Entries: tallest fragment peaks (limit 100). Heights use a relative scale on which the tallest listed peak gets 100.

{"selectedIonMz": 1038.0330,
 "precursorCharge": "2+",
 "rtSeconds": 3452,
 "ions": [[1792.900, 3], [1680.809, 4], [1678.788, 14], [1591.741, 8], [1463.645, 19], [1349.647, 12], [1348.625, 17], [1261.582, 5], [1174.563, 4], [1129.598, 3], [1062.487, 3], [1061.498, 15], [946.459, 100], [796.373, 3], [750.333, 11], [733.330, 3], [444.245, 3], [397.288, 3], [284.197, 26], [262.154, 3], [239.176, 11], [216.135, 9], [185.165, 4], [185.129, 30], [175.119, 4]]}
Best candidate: IAVISKDSSIDPVGAC[Carbamidomethyl]VGMR
Chance of being right: 0.99
Alternatives: -
Modified residues: carbamidomethylation on C16
Formula: C87H151N25O29S2
Error: -1.8 ppm
Matched intensity: 87%
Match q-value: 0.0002
Peak assignments:
  175.119 y1
  185.129 b2
  216.135 int. SK
  284.197 b3
  397.288 b4
  444.245 int. ISKD
  750.333 y7
  796.373 y15^2
  946.459 y9
  1061.498 y10
  1129.598 b11
  1174.563 y11
  1261.582 y12
  1348.625 y13
  1463.645 y14
  1591.741 y15
  1678.788 y16

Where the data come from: This sample is of Hyphomicrobium sp. MC8b origin. Protein digestion was performed with trypsin. Spectra from Q Exactive HF.